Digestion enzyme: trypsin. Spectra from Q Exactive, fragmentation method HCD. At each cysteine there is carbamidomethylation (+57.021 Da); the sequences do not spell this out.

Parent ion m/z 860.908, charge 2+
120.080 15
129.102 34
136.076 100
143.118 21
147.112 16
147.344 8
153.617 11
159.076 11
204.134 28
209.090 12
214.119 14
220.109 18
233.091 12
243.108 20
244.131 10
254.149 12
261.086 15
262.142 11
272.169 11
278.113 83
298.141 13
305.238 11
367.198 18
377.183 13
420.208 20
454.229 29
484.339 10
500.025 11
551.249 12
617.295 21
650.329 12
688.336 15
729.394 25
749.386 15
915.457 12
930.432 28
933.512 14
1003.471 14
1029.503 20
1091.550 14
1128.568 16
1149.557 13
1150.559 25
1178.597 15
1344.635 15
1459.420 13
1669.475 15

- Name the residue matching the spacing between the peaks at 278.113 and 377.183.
  gap=99.070; residue=valine (V); residue mass=99.068

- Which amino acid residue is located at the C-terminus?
  Lysine, K.

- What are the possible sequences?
  YNVSEVVNQAYSYGK
Probability: 99%
Lower-ranked matches: none

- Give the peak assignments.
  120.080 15 ?
129.102 34 y1-H2O+
136.076 100 Y immonium
143.118 21 ?
147.112 16 y1+
147.344 8 ?
153.617 11 ?
159.076 11 ?
204.134 28 y2+
209.090 12 ?
214.119 14 int(NV)
220.109 18 ?
233.091 12 ?
243.108 20 int(NQ)
244.131 10 ?
254.149 12 ?
261.086 15 b2-NH3+
262.142 11 ?
272.169 11 ?
278.113 83 b2+
298.141 13 ?
305.238 11 ?
367.198 18 y3+
377.183 13 b3+
420.208 20 ?
454.229 29 y4+
484.339 10 ?
500.025 11 ?
551.249 12 ?
617.295 21 y5+
650.329 12 ?
688.336 15 y6+
729.394 25 ?
749.386 15 ?
915.457 12 ?
930.432 28 y8+
933.512 14 ?
1003.471 14 ?
1029.503 20 y9+
1091.550 14 ?
1128.568 16 y10+
1149.557 13 ?
1150.559 25 ?
1178.597 15 ?
1344.635 15 y12+
1459.420 13 ?
1669.475 15 ?

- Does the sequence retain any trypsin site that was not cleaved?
  None.

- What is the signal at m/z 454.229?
  m/z 454.229: y4+, the last 4 residues (SYGK), charge 1+.

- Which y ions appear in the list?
  y1, y2, y3, y4, y5, y6, y8, y9, y10 and y12.

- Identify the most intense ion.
  The ion Y immonium gives the peak at m/z 136.076; it corresponds to the immonium ion of tyrosine.